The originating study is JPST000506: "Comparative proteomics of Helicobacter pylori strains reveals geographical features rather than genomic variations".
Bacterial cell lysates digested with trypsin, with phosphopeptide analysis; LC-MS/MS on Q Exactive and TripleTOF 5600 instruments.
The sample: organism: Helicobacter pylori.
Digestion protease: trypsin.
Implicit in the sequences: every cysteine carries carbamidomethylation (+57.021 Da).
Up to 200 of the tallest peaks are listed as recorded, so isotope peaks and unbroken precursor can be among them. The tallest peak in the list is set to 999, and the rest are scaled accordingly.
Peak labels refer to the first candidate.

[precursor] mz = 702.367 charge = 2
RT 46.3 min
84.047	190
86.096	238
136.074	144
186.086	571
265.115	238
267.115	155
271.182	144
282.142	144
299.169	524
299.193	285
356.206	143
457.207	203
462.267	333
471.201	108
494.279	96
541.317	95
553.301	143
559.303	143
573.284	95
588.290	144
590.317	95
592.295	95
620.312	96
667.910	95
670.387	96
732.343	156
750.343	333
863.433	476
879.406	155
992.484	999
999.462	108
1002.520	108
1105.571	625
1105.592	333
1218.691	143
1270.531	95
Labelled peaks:
462.267 y(4)
590.317 y(5) +Q
750.343 y(6) +C
863.433 y(7) +L
992.484 y(8) +E
1105.571 y(9) +I
553.301 y(9)^2
1218.691 y(10) +I
186.086 b(2) +NA
299.169 b(3) +I
541.317 b(5) +IE
573.284 y(5)-NH3
732.343 y(6)-H2O
282.142 b(3)-NH3
271.182 a(3)
84.047 imm(E-H2O)
86.096 imm(L/I)
Likeliest peptide: NAIIELCQSVEK
Conf.: high, 99%
Lower-ranked matches: none close
Modified residues: only the fixed ones | Elemental formula: C59H102N16O21S | Calculated monoisotopic mass: 1402.7126 Da | Backbone bonds with an ion: 7 of 11 | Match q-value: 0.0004 | Protein match: Heme oxygenase HugZ (hugZ, O25087) | Residues: 69-80 | Organism: Helicobacter pylori